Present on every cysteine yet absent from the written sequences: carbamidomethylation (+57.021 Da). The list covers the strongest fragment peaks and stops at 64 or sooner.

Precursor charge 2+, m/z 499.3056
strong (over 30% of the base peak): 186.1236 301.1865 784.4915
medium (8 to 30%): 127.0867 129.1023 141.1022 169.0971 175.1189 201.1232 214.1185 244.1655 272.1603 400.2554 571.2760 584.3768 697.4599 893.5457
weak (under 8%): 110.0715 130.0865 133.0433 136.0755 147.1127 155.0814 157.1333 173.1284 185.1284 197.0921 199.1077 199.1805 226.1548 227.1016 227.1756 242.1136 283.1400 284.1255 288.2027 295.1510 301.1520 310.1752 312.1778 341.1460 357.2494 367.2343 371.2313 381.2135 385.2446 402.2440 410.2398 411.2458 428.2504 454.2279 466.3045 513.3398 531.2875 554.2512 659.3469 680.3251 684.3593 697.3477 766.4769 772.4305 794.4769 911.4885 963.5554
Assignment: NVSIAIVGPK
Probability correct: 0.99
Bond coverage: 8 of 9
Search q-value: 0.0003
Neutral mass: 996.597 Da
Stretches of unproven order: N1-V2
Peak assignments:
147.1127  y1
244.1655  y2
301.1865  y3
400.2554  y4
513.3398  y5
584.3768  y6
697.4599  y7
784.4915  y8
214.1185  b2
301.1520  b3
129.1023  y1-H2O
130.0865  y1-NH3
226.1548  y2-H2O
766.4769  y8-H2O
197.0921  b2-NH3
283.1400  b3-H2O
284.1255  b3-NH3
186.1236  a2
127.0867  GP-CO internal
155.0814  GP internal
157.1333  IA-CO internal
173.1284  SI-CO internal
185.1284  IA internal
201.1232  SI internal
272.1603  SIA internal
367.2343  IVGP internal
371.2313  VSIA internal
385.2446  SIAI internal

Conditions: Species in the dataset: Spodoptera frugiperda and Trichoplusia ni. Conditions of this sample: strain: Sf21; material: cells; extract: tryptic peptides, high pH reversed-phase prefractionated; method: MaxQuant Andromeda peak list, HCD FTMS. The digesting enzyme was trypsin. Fragments with a clear isotope pattern were recalculated as singly charged ions.